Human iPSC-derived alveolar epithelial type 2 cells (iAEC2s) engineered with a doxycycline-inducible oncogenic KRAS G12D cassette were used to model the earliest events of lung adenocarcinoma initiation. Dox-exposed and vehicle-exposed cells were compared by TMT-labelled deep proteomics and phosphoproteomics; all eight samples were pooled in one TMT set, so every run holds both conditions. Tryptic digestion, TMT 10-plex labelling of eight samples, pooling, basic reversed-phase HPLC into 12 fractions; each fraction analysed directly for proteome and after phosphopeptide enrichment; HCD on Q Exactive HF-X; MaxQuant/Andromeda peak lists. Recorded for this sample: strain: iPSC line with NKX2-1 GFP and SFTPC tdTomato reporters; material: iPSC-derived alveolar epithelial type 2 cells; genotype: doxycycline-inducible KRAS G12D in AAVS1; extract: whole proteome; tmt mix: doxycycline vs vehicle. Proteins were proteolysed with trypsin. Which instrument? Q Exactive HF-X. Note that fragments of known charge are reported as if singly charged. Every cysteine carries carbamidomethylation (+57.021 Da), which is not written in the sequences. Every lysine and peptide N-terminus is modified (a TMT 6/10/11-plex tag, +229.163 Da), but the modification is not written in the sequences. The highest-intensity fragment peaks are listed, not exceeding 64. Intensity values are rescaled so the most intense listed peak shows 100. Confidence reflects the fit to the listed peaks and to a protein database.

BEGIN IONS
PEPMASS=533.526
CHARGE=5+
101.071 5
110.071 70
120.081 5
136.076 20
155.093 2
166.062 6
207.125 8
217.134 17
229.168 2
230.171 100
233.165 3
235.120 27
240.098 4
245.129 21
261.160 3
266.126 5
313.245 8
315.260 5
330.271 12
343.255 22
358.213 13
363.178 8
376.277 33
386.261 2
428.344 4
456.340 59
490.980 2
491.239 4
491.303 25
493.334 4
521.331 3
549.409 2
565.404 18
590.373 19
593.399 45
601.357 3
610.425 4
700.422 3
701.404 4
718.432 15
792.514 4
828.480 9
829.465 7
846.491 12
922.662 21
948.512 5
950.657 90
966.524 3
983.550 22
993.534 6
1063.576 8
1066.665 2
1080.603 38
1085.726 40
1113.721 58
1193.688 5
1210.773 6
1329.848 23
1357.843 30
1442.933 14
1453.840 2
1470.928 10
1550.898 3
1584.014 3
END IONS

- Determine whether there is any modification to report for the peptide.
  No reportable modification.

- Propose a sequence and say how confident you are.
  1. LLHKYPFILPHQQVDK | high, 99%

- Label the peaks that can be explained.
  101.071 → imm(Q)
110.071 → imm(H)
120.081 → imm(F)
136.076 → imm(Y)
207.125 → internal PH-CO
217.134 → internal PF-CO
230.171 → intact tag
233.165 → internal FI-CO
235.120 → internal PH
245.129 → internal PF
261.160 → internal FI
266.126 → internal HQ
315.260 → a(1)+
343.255 → b(1)+
358.213 → internal PFI
363.178 → internal PHQ
376.277 → y(1)+
428.344 → a(2)+
456.340 → b(2)+
490.980 → b(8)+++
491.239 → internal PHQQ
491.303 → y(2)+
493.334 → internal KY-CO
521.331 → internal KY
565.404 → a(3)+
590.373 → y(3)+
593.399 → b(3)+
700.422 → y(4)-H2O+
701.404 → y(4)-NH3+
718.432 → y(4)+
792.514 → b(9)++
828.480 → y(5)-H2O+
829.465 → y(5)-NH3+
846.491 → y(5)+
922.662 → a(4)+
950.657 → b(4)+
966.524 → y(6)-NH3+
983.550 → y(6)+
1063.576 → y(7)-NH3+
1080.603 → y(7)+
1085.726 → a(5)+
1113.721 → b(5)+
1193.688 → y(8)+
1210.773 → b(6)+
1329.848 → a(7)+
1357.843 → b(7)+
1442.933 → a(8)+
1453.840 → y(10)+
1470.928 → b(8)+
1550.898 → y(11)+
1584.014 → b(9)+

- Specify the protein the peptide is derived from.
  Malignant T-cell-amplified sequence 1 (MCTS1, Q9ULC4), residues 84 to 99; the same sequence is also encoded elsewhere (other genes: 1).